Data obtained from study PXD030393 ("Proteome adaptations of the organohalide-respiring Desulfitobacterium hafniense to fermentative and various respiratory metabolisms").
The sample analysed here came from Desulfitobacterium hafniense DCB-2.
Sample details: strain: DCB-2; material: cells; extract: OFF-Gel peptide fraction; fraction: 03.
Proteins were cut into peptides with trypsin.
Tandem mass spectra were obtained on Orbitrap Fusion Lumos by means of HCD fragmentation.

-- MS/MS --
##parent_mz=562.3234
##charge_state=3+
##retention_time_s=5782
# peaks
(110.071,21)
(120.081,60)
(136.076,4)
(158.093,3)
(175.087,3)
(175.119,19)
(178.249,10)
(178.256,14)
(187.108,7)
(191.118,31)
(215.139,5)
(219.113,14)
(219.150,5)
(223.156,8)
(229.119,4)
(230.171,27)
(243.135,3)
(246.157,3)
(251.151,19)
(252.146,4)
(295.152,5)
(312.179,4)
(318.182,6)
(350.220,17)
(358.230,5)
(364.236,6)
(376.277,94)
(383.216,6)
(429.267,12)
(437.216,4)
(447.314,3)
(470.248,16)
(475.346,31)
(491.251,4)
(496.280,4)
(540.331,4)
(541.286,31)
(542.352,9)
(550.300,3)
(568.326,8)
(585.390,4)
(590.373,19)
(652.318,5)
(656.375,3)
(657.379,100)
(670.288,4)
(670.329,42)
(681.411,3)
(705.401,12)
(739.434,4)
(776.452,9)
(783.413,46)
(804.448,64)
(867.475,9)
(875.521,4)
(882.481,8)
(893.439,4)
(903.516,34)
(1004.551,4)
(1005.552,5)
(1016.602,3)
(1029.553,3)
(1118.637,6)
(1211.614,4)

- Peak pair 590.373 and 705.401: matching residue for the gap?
  Difference 115.028, in line with aspartate (D) (residue mass 115.027).

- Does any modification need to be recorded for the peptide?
  Yes, modified as follows: a TMT 6/10/11-plex tag on K13.

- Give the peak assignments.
  m/z 376.28: y1
m/z 120.08: imm. F
m/z 475.35: y2
m/z 191.12: a2
m/z 230.17: cleaved tag
m/z 110.07: imm. H
m/z 590.37: y3
m/z 350.22: int(VLH)
m/z 219.11: b2
m/z 705.40: y4
m/z 867.48: b8
m/z 568.33: b5
m/z 318.18: b3
m/z 364.24: int(LHL)
m/z 540.33: a5
m/z 437.22: int(HLGE)
m/z 1004.55: y7
m/z 681.41: b6

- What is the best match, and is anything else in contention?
  - AFVLHLGELDDVK(tmt) | 0.99

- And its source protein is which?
  CO-methylating acetyl-CoA synthase (Dhaf_2797, B8FXA2), residues 247 to 259.

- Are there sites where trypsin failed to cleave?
  No missed sites.

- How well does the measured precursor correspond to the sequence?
  The calculated m/z equals 562.3206; accordingly, the error equals +5.0 ppm.